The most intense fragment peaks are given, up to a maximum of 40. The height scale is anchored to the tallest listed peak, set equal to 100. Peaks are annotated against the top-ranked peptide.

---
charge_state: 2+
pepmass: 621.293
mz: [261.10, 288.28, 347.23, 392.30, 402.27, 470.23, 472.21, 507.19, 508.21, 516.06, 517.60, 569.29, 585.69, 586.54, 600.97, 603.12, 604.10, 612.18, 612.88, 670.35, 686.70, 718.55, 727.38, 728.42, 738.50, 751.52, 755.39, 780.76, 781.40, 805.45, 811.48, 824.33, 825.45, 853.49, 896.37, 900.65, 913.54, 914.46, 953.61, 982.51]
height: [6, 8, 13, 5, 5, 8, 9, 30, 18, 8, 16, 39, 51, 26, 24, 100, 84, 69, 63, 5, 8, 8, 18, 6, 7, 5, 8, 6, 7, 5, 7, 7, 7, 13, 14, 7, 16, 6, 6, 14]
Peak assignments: 507.19 is y5, 670.35 is y6, 727.38 is y7, 913.54 is y8, 402.27 is y4-18, 896.37 is y8-17, 718.55 is b6-17, 805.45 is b7-17, 612.18 is p-18^2, 728.42 is y7 M+1, 914.46 is y8 M+1
Plausible peptides:
#1 QSIWGYSGDTK, high
Modifications: none; Monoisotopic mass: 1240.5724 Da; Share of listed intensity explained: 24%; Bonds covered: 4 of 10; Source protein: DNA polymerase delta catalytic subunit (POL3, P15436); Organism: Saccharomyces cerevisiae; Observed mass: 1240.571 Da

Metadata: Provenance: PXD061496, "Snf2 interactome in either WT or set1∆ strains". Sampled organism(s): Saccharomyces cerevisiae. Sample details: material: Snf2-GFP affinity purification; extract: GFP nanobody pull-down, in-gel trypsin digest. Protein cleavage by trypsin. Run on Orbitrap Fusion. Fragment masses are of low resolution, good to about 0.5 m/z.